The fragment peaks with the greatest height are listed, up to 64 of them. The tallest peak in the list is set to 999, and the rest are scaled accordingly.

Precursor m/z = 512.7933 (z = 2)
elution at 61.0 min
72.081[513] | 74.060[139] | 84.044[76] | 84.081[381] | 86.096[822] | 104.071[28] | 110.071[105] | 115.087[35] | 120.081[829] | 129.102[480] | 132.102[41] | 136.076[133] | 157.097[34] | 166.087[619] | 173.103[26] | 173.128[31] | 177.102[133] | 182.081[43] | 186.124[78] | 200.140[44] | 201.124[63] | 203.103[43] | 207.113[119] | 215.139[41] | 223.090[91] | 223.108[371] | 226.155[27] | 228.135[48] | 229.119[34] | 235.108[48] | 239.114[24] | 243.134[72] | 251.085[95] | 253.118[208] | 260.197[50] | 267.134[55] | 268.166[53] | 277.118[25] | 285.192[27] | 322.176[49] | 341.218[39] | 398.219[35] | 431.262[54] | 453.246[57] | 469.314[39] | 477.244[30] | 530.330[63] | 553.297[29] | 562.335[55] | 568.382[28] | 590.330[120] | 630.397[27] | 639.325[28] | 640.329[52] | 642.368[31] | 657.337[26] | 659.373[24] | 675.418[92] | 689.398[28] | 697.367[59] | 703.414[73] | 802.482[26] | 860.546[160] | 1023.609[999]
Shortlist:
1) YAKNIIVGF: confident
Mods: none; Elemental formula: C50H77N11O12; Calculated monoisotopic mass: 1023.5753 Da; Error: -3.2 ppm; Matched intensity: 60%; Cleavages seen: 7 of 8; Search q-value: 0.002; Protein match: Propionyl-CoA carboxylase beta chain, mitochondrial (PCCB, P05166); Protein's organism: Homo sapiens; Observed mass: 1023.572 Da
Fragment annotation: 72.081 immonium V; 84.081 immonium K-NH3; 86.096 immonium L/I; 120.081 immonium F; 129.102 internal-VG-CO; 136.076 immonium Y; 157.097 internal-VG; 166.087 y1; 200.140 internal-AK; 207.113 a2; 223.108 y2; 228.135 internal-NI; 235.108 b2; 322.176 y3; 341.218 internal-NII; 431.262 y8^2; 469.314 internal-KNII; 477.244 b4; 562.335 a5; 590.330 b5; 675.418 a6; 703.414 b6; 802.482 b7

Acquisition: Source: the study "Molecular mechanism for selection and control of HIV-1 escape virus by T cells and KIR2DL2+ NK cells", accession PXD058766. Species listed for the study: Homo sapiens and Human immunodeficiency virus 1. Sample conditions: strain: CD4.221-C*12:02; material: B lymphoblastoid cells; treatment: HIV-1 NL4-3 PolV472A infection; genotype: virus Pol V472A mutant; time: 3 days post infection; extract: HLA class I peptides (W6/32 immunoprecipitation); fraction: even fraction pool. Enzyme: none (no digestion step). Mass spectrometer: Q Exactive HF.